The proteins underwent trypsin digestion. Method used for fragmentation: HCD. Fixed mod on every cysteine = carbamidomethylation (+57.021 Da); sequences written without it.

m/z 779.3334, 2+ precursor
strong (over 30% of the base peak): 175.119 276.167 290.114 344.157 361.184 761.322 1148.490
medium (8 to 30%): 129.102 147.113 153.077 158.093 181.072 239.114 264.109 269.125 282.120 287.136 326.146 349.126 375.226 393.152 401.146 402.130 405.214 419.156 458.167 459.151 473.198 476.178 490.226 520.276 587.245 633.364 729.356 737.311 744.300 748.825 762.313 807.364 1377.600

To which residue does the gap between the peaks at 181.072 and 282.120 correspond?
Observed 101.048, residue mass 101.048, matched to threonine (T).

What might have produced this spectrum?
[+43.0058]-HTQPEDGVEMDTR, probability 99%

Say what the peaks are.
153.08 a1, 158.09 y1-NH3, 175.12 y1, 181.07 b1, 264.11 b2-H2O, 276.17 y2, 282.12 b2, 393.15 b3-NH3, 807.36 y7, 1148.49 y10, 1377.60 y12

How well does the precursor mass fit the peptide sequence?
That is an error of -0.2 ppm, since the calculated m/z is 779.3335.